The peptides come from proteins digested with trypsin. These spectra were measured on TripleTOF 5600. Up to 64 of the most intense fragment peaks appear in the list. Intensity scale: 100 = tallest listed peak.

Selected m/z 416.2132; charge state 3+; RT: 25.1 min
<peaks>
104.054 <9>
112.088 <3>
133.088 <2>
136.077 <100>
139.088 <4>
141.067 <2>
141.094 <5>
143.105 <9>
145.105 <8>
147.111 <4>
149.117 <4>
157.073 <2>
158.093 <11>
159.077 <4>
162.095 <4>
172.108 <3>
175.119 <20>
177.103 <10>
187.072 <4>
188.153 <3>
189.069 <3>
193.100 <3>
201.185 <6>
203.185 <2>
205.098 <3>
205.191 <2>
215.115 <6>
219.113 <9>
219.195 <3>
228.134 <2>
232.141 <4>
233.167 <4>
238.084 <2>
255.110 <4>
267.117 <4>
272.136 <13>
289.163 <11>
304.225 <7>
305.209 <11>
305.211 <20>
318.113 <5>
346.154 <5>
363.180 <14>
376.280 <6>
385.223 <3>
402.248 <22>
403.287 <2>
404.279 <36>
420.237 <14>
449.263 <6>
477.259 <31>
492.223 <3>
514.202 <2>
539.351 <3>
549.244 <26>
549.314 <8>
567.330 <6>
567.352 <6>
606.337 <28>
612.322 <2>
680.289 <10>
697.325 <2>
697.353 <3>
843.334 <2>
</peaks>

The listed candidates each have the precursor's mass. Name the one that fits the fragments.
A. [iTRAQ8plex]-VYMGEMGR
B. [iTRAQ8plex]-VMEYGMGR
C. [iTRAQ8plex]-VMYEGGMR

A, namely [iTRAQ8plex]-VYMGEMGR.

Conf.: 90%
Fragment annotation: 104.054 (imm M) | 112.088 (imm R-NH3) | 136.077 (imm Y) | 158.093 (y1-NH3) | 159.077 (internal GE-CO) | 175.119 (y1) | 187.072 (internal GE) | 189.069 (internal MG) | 215.115 (y2-NH3) | 232.141 (y2) | 305.211 (cleaved tag) | 318.113 (internal MGE) | 346.154 (y3-NH3) | 363.180 (y3) | 376.280 (a1) | 404.279 (b1) | 492.223 (y4) | 539.351 (a2) | 549.244 (y5) | 567.352 (b2) | 680.289 (y6) | 843.334 (y7)